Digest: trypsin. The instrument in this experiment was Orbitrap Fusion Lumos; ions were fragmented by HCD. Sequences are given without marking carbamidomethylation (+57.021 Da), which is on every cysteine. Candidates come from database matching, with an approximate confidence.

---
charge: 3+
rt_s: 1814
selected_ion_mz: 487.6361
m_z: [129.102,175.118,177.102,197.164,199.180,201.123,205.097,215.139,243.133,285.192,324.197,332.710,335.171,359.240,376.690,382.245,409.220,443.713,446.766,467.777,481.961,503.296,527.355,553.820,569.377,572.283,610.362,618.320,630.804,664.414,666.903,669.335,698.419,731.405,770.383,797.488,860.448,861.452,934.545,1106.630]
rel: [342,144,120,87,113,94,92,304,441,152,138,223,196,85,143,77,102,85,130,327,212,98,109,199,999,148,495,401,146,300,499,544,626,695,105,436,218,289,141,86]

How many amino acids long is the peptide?
A total of 13 residues.

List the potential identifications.
- KLITAHVEPLLAR, 0.99

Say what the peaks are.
[(175.118, "y1"), (359.240, "y3"), (569.377, "y5"), (285.192, "y5++"), (698.419, "y6"), (797.488, "y7"), (934.545, "y8"), (467.777, "y8++"), (503.296, "y9++"), (1106.630, "y10"), (553.820, "y10++"), (610.362, "y11++"), (666.903, "y12++"), (527.355, "b5"), (664.414, "b6"), (332.710, "b6++"), (382.245, "b7++"), (446.766, "b8++"), (324.197, "b6-NH3++"), (481.961, "precursor-NH3+++"), (215.139, "IT internal"), (409.220, "TAHV internal")]